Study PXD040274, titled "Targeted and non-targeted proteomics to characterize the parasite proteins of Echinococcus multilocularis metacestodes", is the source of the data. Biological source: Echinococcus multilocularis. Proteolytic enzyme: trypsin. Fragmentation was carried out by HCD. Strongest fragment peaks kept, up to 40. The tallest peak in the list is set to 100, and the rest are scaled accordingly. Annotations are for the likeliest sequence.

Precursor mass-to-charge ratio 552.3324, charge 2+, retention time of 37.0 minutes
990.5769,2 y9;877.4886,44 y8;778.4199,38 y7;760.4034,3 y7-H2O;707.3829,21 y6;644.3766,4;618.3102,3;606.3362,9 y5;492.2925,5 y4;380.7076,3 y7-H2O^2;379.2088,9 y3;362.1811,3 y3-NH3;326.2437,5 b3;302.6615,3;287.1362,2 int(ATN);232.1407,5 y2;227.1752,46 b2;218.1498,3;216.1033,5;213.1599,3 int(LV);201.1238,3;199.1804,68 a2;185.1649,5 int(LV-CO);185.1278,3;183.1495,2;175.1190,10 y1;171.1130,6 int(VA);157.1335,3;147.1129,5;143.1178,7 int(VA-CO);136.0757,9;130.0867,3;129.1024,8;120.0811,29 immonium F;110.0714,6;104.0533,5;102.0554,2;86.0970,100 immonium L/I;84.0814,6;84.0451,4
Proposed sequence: LLVATNLFGR (confident, 99%)
PTMs: none | Molecular formula: C51H86N14O13 | Precursor error: +0.3 ppm | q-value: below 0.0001 | Protein match: RNA helicase (EmuJ_000546900, A0A068Y0Y7) | Residues: 339-348 | Species: Echinococcus multilocularis